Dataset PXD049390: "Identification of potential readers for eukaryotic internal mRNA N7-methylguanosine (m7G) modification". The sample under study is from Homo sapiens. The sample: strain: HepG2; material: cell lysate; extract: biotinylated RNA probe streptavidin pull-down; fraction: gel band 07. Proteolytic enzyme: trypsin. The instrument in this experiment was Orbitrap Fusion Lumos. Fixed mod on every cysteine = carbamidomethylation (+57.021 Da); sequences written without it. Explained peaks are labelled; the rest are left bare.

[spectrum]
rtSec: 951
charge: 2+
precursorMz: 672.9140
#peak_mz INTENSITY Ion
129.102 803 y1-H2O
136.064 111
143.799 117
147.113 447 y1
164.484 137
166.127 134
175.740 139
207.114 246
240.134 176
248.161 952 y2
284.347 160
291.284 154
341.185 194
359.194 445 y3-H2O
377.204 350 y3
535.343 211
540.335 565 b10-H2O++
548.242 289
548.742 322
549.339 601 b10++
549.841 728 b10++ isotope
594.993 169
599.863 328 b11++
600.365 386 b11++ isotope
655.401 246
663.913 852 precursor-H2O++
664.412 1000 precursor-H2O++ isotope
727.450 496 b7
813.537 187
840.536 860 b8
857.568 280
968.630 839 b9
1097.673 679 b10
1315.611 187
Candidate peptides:
1. RLVTTGVLKQ[+0.9840]TK (85%)
Elemental formula: C59H109N17O18
Monoisotopic mass: 1343.8137 Da
Mass error: -0.2 ppm
Share of listed intensity explained: 75%
Cleavages seen: 5 of 11
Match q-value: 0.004
Source protein: Histone H1.0 (H1-0, P07305)
Measured neutral mass: 1343.813 Da
Order not fixed by the main ion series: R1-V7